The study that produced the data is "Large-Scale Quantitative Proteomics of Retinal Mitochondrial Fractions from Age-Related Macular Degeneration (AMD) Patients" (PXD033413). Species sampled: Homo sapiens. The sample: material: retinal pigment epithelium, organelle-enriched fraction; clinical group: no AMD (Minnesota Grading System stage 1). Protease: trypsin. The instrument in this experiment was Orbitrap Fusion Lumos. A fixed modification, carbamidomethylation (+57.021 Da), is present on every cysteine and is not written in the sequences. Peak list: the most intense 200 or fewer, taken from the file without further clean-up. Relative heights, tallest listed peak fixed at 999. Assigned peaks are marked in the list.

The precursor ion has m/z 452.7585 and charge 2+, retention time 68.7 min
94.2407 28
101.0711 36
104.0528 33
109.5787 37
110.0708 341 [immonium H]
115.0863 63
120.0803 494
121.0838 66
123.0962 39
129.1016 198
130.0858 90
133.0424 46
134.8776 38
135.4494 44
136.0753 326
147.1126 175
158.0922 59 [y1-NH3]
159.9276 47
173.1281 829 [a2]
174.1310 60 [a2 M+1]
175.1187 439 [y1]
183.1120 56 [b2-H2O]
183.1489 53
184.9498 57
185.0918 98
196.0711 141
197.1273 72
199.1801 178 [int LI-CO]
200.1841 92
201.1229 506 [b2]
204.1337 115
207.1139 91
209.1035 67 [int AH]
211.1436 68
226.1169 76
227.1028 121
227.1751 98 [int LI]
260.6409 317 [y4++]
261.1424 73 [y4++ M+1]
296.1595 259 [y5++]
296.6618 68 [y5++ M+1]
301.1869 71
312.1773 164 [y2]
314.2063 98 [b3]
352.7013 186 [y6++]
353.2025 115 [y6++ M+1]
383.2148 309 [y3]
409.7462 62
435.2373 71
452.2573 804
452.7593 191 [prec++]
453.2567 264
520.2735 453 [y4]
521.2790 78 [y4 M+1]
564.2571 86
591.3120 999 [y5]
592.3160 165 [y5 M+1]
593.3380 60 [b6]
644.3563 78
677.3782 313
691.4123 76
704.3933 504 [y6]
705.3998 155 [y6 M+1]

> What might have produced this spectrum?
SLIAHAHR, 0.99